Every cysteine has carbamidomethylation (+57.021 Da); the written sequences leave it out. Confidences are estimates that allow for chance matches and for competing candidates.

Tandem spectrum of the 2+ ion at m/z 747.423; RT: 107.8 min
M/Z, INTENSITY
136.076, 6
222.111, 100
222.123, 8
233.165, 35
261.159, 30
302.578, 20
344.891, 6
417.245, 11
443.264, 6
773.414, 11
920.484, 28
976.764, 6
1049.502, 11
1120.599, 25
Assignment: FLISLFEGGLAQAK
Conf.: 0.90
Calculated monoisotopic mass: 1492.8290 Da | Bond coverage: 5 of 13 | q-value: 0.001 | Order not fixed by the main ion series: F1-L2, S4-L5, E7-L10, A11-K14
Annotation: a2 233.165 | b2 261.159 | y4 417.245 | b4-H2O 443.264 | y8 773.414 | y9 920.484 | y11 1120.599

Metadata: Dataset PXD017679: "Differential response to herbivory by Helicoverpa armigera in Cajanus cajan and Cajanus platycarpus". Taxon: Cajanus cajan. Sample conditions: material: leaf. Protein cleavage by trypsin. Data acquired on Q Exactive HF.